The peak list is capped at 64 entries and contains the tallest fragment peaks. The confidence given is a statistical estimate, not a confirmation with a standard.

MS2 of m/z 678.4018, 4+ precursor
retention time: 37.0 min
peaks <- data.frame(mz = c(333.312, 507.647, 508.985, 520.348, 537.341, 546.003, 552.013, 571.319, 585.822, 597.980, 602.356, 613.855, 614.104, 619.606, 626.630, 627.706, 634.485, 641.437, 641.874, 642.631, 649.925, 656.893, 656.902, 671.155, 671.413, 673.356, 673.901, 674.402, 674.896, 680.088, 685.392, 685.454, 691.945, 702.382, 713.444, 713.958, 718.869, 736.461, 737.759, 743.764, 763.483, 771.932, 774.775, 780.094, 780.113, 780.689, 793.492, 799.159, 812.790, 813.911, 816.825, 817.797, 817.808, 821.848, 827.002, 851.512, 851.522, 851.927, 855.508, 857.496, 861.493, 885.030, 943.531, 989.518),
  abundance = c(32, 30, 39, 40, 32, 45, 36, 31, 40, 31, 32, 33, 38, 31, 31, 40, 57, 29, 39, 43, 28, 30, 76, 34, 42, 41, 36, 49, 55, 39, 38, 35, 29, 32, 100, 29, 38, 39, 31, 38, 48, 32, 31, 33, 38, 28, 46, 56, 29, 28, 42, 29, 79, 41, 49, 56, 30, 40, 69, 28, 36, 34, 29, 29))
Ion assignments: y9(2+) 520.348; y12(2+) +EKE 713.444; y13(3+) +V 508.985; y14(2+) +Q 827.002; y16(3+) +LD 627.706; y22(3+) 851.512; b7 702.382; b14(2+) 771.932; b18(3+) 685.392; b21(3+) +VGQ 780.113; b22(3+) +L 817.797; b23(3+) +L 855.508; precursor-H2O(4+) 673.901
Best hit: SAASKEKKLDQVEKELLRVGQLLK (99%)
Molecular formula: C119H212N34O37; Calculated monoisotopic mass: 2709.5753 Da; Mass error: +1.0 ppm; Cleavages seen: 12 of 23; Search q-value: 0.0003; Protein match: ATP synthase peripheral stalk subunit OSCP, mitochondrial (Atp5po, Q9DB20); Protein positions: 47-70; Measured neutral mass: 2709.578 Da; Order taken from the database: S1-A2, A3-K7, L9-D10, E13-K14, L16-R18, V19-Q21

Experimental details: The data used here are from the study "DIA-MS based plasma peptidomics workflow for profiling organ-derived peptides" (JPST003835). Biological source: Mus musculus. The study builds a DIA-MS peptidomics workflow for mouse plasma, using organ-derived peptides to make empirical spectral libraries. Peptide extracts from plasma and eleven organs were acquired by DDA and DIA, used to build libraries, and then applied to plasma DIA data. Conditions of this sample: material: liver; extract: endogenous peptide extract. No enzymatic digestion preceded the measurement of these peptides. The measurements were made on timsTOF HT.